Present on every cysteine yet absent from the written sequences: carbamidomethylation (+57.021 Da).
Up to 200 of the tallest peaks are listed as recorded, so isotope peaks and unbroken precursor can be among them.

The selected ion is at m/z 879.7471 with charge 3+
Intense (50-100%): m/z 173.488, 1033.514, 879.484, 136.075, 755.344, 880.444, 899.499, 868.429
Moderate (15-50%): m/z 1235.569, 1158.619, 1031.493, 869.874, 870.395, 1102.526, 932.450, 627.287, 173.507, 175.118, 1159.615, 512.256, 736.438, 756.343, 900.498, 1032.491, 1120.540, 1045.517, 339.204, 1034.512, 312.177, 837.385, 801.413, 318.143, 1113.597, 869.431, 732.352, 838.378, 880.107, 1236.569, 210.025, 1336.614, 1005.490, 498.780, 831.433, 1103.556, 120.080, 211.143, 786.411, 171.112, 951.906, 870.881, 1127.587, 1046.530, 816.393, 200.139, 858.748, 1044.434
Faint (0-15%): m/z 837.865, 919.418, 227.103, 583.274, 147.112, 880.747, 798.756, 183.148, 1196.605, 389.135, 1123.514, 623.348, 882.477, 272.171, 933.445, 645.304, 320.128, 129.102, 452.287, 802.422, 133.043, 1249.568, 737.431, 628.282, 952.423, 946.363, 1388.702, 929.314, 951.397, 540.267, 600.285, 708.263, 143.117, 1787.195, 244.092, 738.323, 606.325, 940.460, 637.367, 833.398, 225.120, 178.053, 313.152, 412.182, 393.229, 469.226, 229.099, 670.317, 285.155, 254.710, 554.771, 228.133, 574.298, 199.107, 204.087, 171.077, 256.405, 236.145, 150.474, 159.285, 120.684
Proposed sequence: LPLQANVYPMCTM[Oxidation]AYIQDAEHR
Chance of being right: 0.95
Other contenders: LPLQANVYPM[Oxidation]CTMAYIQDAEHR (0.05)
Molecular formula: C114H177N31O35S3; Calculated mass: 2636.2186 Da; Explained intensity: 34%; Bonds covered: 15 of 21; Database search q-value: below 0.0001; Source protein: Alpha-mannosidase 2 (Man2a1, P27046); Location: 911-932; Taxon: Mus musculus; Precursor neutral mass: 2636.219 Da; Stretches of unproven order: L1-P2, L3-Q4, A5-N6, P9-M10, C11-T12, A19-E20
Peak assignments (first sequence): 175.118: y1 +R; 312.177: y2 +H; 512.256: y4 +AE; 627.287: y5 +D; 755.344: y6 +Q; 868.429: y7 +I; 1031.493: y8 +Y; 1102.526: y9 +A; 1249.568: y10 +M[Oxidation]; 869.874: y14^2; 951.397: y15^2 +Y; 211.143: b2 +LP; 452.287: b4 +LQ; 637.367: b6 +AN; 736.438: b7 +V; 899.499: b8 +Y; 1127.587: b10 +PM; 738.323: y6-NH3; 882.477: b8-NH3; 183.148: a2; 285.155: internal ANV; 320.128: internal TM[Oxidation]A; 339.204: internal PLQ; 623.348: internal PLQANV; 133.043: C(cam) immonium; 136.075: Y immonium; 756.343: y6 13C; 869.431: y7 13C; 900.498: b8 13C; 951.906: y15^2 13C; 1032.491: y8 13C

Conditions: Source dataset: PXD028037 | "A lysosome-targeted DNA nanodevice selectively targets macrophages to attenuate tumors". Taxon: Mus musculus. Cells lysed in 4% sodium deoxycholate, reduced with DTT, alkylated with iodoacetamide, trypsin digested overnight, SDC removed by TFA precipitation, desalted on Oasis HLB µElution plate; LC-MS/MS on Orbitrap Fusion Lumos. Proteins were digested with trypsin. MS/MS on Orbitrap Fusion Lumos, fragmentation by HCD.